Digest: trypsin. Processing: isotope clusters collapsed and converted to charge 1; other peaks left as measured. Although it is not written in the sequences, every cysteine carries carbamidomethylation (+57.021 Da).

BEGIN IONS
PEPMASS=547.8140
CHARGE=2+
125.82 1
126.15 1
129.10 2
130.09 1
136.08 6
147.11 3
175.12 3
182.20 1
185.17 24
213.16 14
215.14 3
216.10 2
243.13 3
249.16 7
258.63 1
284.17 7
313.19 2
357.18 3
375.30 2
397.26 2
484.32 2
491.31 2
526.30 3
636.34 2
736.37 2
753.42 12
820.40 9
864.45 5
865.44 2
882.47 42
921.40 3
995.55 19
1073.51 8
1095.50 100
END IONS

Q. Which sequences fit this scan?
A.
1. VLENIELHK | secure

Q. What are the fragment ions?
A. 129.10 y1-18; 130.09 y1-17; 147.11 y1; 185.17 a2; 213.16 b2; 215.14 int. LE-28; 243.13 int. LE; 284.17 y2; 357.18 int. LEN; 397.26 y3; 526.30 y4; 753.42 y6; 864.45 y7-18; 865.44 y7-17; 882.47 y7; 995.55 y8

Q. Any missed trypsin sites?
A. Zero.

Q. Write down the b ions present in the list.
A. b2.

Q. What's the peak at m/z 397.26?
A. m/z 397.26 is y3: the last 3 residues (LHK), charge 1+.

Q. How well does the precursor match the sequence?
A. The computed m/z is 547.8139; the error is therefore +0.3 ppm.